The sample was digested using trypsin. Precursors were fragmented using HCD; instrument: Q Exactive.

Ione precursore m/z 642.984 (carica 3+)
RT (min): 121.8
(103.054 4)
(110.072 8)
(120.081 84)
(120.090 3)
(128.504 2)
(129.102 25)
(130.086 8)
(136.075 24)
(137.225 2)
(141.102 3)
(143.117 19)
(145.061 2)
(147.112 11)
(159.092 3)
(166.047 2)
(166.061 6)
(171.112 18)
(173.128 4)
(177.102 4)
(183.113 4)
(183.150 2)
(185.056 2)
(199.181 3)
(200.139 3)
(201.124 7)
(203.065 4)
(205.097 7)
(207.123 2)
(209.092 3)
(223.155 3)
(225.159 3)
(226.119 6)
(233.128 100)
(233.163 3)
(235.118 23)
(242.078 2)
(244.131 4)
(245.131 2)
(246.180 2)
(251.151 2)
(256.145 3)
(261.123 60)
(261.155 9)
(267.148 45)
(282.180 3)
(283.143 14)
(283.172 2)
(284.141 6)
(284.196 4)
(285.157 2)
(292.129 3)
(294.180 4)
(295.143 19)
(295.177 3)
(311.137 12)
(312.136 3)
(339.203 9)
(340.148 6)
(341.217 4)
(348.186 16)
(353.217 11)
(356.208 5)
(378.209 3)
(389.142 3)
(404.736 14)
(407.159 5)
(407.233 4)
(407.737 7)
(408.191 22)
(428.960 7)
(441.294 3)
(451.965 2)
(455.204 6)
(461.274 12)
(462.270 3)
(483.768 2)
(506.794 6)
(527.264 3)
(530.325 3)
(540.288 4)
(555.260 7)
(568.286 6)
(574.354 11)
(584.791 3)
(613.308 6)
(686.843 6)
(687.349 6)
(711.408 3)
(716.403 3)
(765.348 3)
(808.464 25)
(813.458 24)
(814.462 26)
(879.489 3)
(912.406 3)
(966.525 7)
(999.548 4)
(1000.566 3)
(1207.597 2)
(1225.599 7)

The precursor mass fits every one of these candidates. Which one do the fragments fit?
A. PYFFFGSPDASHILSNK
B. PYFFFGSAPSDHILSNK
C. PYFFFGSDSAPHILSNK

C; PYFFFGSDSAPHILSNK. The b and y ion matches total 14 for A, 14 for B and 19 for C.

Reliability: 0.99
Labelled peaks: Imm-H at 110.072, Imm-F at 120.081, y1-H2O at 129.102, y1-NH3 at 130.086, Imm-Y at 136.075, internal-GS at 145.061, y1 at 147.112, internal-LS-CO at 173.128, internal-FG-CO at 177.102, internal-LS-H2O at 183.113, internal-SD-H2O at 185.056, internal-LS at 201.124, internal-SD at 203.065, internal-FG at 205.097, internal-PH-CO at 207.123, internal-HI-CO at 223.155, a2 at 233.128, internal-PH at 235.118, y2-NH3 at 244.131, internal-HI at 251.151, b2 at 261.123, y2 at 261.155, internal-FF-CO at 267.148, internal-YF-CO at 283.143, internal-FGS at 292.129, internal-FF at 295.143, internal-YF at 311.137, y3 at 348.186, y6++ at 356.208, y7++ at 404.736, b3 at 408.191, y4 at 461.274, y9++ at 483.768, a4 at 527.264, b4 at 555.260, y5 at 574.354, y11++ at 584.791, y12++ at 613.308, y13++ at 686.843, y13++ iso1 at 687.349, y6 at 711.408, y7 at 808.464, y8 at 879.489, y9 at 966.525, y12-H2O at 1207.597, y12 at 1225.599